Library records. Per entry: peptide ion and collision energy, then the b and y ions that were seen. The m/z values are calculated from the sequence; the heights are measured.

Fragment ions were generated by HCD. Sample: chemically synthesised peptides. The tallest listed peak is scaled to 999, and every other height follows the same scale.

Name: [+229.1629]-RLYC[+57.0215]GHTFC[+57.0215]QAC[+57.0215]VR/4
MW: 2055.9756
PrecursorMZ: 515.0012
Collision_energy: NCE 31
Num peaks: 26
175.119 300 y1
193.639 20 b1^2
253.131 20 y4^2
274.187 80 y2
317.160 30 y5^2
339.515 210 b6^3
373.197 430 b7^3
386.271 30 b1
397.176 110 y6^2
422.220 110 b8^3
434.218 370 y3
440.239 100 b5^2
470.710 60 y7^2
475.564 150 b9^3
505.255 759 y4
508.768 939 b6^2
518.250 180 b10^3
541.929 70 b11^3
559.292 440 b7^2
632.827 400 b8^2
633.314 809 y5
712.842 140 b9^2
776.871 40 b10^2
793.344 999 y6
879.471 50 b5
940.413 130 y7

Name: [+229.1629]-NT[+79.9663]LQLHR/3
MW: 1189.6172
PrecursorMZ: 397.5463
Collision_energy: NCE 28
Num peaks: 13
156.593 90 y2^2
175.119 310 y1
213.135 150 y3^2
277.164 50 y4^2
312.178 539 y2
333.706 30 y5^2
344.213 270 b1
425.262 999 y3
525.227 120 b2
553.320 629 y4
638.311 20 b3
666.405 10 y5
766.370 40 b4

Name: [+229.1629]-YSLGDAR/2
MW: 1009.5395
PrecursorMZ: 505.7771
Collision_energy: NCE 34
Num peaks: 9
175.119 60 y1
246.156 999 y2
393.234 40 b1
480.266 30 b2
593.350 20 b3
618.321 20 y6
650.371 20 b4
765.398 430 b5
836.435 20 b6

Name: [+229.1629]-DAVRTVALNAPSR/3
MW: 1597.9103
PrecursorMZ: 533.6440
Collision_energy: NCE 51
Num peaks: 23
175.119 999 y1
262.151 80 y2
336.206 160 b4^2
345.197 719 b1
359.204 290 y3
386.729 120 b5^2
416.234 989 b2
430.241 240 y4
436.264 160 b6^2
471.782 370 b7^2
515.303 559 b3
528.324 180 b8^2
544.284 240 y5
585.346 280 b9^2
627.867 30 y12^2
657.368 210 y6
671.404 20 b4
728.405 310 y7
827.473 170 y8
871.520 70 b6
928.521 150 y9
942.557 70 b7
1169.684 30 b9

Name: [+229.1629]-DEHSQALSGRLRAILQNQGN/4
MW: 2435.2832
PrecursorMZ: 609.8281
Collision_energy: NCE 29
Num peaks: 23
133.061 132 y1
190.082 72 y2
306.153 108 b3^2
318.141 12 y3
345.197 144 b1
349.669 108 b4^2
413.698 120 b5^2
449.217 60 b6^2
474.240 108 b2
588.662 24 b14^3
609.338 999 y17^3
611.299 72 b3
626.357 24 b15^3
669.043 120 b16^3
698.038 60 y19^3
707.057 253 b17^3
713.897 24 y13^2
749.743 277 b18^3
768.751 289 b19^3
770.439 60 y14^2
805.958 144 y15^2
869.987 84 y16^2
913.503 84 y17^2

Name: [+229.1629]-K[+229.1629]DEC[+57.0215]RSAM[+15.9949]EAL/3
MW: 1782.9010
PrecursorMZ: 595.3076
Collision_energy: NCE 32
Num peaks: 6
132.102 20 y1
203.139 20 y2
351.731 60 b2^2
416.252 10 b3^2
574.318 999 b5^2
791.392 20 b9^2

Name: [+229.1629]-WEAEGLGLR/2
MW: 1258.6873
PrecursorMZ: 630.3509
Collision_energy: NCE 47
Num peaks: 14
175.119 999 y1
288.203 60 y2
345.224 130 y3
416.250 270 b1
458.309 70 y4
515.330 519 y5
545.292 539 b2
616.329 380 b3
644.373 70 y6
715.410 270 y7
802.393 519 b5
844.452 100 y8
915.477 80 b6
972.499 110 b7

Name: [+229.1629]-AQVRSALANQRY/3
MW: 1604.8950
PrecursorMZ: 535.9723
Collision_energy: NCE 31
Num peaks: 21
182.081 203 y1
301.207 125 b1
326.164 47 y5^2
338.182 78 y2
342.721 749 b4^2
382.706 62 y6^2
386.237 172 b5^2
421.756 203 b6^2
429.266 406 b2
478.298 858 b7^2
513.817 827 b8^2
528.334 250 b3
570.838 999 b9^2
580.284 312 y4
589.325 125 y10^2
634.867 608 b10^2
651.321 702 y5
653.355 78 y11^2
764.405 312 y6
835.442 219 y7
922.474 390 y8

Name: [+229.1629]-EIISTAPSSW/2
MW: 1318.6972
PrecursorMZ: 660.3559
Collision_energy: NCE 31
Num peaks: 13
205.097 320 y1
292.129 300 y2
359.213 80 b1
379.161 60 y3
472.297 160 b2
476.214 440 y4
547.251 60 y5
585.381 210 b3
672.413 210 b4
773.461 579 b5
844.498 999 b6
1028.583 120 b8
1115.615 100 b9

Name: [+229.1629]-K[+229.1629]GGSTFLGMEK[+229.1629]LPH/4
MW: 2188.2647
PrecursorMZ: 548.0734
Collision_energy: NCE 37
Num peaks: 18
156.077 250 y1
253.130 380 y2
294.218 10 b1^2
362.239 10 y4^2
366.214 20 y3
394.755 20 b4^2
445.279 170 b5^2
518.813 390 b6^2
575.355 190 b7^2
603.866 370 b8^2
608.693 999 b11^3
646.388 420 b12^3
669.386 70 b9^2
723.471 10 y4
733.908 100 b10^2
852.514 20 y5
1036.619 10 b6
1040.576 10 y7

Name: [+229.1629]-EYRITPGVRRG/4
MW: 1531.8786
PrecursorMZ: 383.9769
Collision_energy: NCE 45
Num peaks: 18
232.140 290 y2
244.159 40 y4^2
272.669 60 y5^2
321.196 500 y6^2
339.692 979 b3^2
359.213 999 b1
371.720 160 y7^2
388.242 70 y3
392.232 110 y10^3
396.234 80 b4^2
428.262 160 y8^2
446.758 70 b5^2
495.285 70 b6^2
506.312 130 y9^2
522.276 300 b2
523.795 30 b7^2
544.331 40 y5
641.384 90 y6

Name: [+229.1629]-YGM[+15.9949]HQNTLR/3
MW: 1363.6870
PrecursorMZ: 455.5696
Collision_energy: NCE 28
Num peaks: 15
175.119 310 y1
288.203 70 y2
316.180 70 y5^2
367.678 270 b4^2
384.709 370 y6^2
389.251 200 y3
431.708 380 b5^2
486.738 100 y8^2
488.729 90 b6^2
503.294 999 y4
539.253 100 b7^2
597.290 350 b3
631.352 949 y5
734.349 190 b4
768.411 70 y6

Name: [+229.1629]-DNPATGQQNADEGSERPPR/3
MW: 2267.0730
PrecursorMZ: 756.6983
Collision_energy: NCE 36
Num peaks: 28
175.119 100 y1
263.166 340 y4^2
345.197 200 b1
369.224 430 y3
399.714 400 y7^2
459.240 320 b2
464.236 999 y8^2
521.749 70 y9^2
556.293 40 b3
557.268 30 y10^2
614.289 40 y11^2
627.330 270 b4
678.319 40 y12^2
728.378 180 b5
770.859 100 y14^2
785.399 120 b6
798.422 70 y7
905.427 430 y17^2
913.458 170 b7
927.464 150 y8
950.435 220 b16^2
962.449 470 y18^2
1041.516 40 b8
1042.491 40 y9
1047.488 80 b18^2
1113.528 30 y10
1341.623 230 b11
1470.666 40 b12